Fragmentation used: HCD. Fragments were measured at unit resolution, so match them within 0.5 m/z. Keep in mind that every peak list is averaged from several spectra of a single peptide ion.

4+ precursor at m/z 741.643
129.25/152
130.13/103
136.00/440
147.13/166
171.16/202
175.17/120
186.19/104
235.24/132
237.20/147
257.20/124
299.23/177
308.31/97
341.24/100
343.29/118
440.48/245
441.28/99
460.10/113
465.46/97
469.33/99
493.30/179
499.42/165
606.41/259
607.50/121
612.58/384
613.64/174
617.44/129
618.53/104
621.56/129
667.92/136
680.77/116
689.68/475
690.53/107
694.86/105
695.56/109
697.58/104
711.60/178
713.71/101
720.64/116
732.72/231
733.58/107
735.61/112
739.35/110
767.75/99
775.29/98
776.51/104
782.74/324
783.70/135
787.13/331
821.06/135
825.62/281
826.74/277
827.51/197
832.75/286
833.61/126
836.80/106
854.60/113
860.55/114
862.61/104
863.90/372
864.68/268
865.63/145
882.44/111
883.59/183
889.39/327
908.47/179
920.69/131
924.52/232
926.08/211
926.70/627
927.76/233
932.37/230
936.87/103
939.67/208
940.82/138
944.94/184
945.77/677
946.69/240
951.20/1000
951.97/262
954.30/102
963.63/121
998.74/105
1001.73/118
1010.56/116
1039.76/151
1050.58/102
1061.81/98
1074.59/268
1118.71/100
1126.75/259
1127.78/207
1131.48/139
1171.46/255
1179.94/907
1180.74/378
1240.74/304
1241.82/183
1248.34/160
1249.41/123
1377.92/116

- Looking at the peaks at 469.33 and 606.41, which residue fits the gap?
  They sit 137.08 apart, and that matches histidine (H) (residue mass 137.06).

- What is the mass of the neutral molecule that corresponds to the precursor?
  The m/z less the proton mass (1.00728), all multiplied by 4, is 2962.543 Da.

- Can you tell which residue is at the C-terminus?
  K = lysine.

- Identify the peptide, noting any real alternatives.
  LGQAVHPNEQYYSVHNSLTNVIRPVK [confident]

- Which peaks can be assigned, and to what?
  136.00 (imm. Y), 147.13 (y1), 171.16 (b2), 299.23 (b3), 343.29 (y3), 469.33 (b5), 499.42 (y4), 606.41 (b6), 607.50 (b6 13C), 612.58 (y5), 613.64 (y5 13C), 689.68 (y12++), 711.60 (y6), 735.61 (b13-H2O++), 782.74 (y14++), 787.13 (y20+++), 825.62 (y7), 862.61 (b15++), 863.90 (y15++), 889.39 (y23+++), 926.70 (y8), 927.76 (y8 13C), 945.77 (y16++), 951.20 (y25+++), 1039.76 (y9), 1074.59 (b10), 1126.75 (y10), 1127.78 (y10 13C), 1179.94 (y20++), 1240.74 (y11), 1241.82 (y11 13C), 1248.34 (y21++), 1377.92 (y12)

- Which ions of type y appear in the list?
  y1, y3, y4, y5, y6, y7, y8, y9, y10, y11, y12, y14, y15, y16, y20, y21, y23 and y25.

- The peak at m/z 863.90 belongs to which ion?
  The ion at m/z 863.90 is y15++, corresponding to the last 15 residues (YSVHNSLTNVIRPVK), charge 2+.

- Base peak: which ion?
  The peak at m/z 951.20 is y25+++: the last 25 residues (GQAVHPNEQYYSVHNSLTNVIRPVK), charge 3+.

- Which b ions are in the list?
  b2, b3, b5, b6, b10 and b15.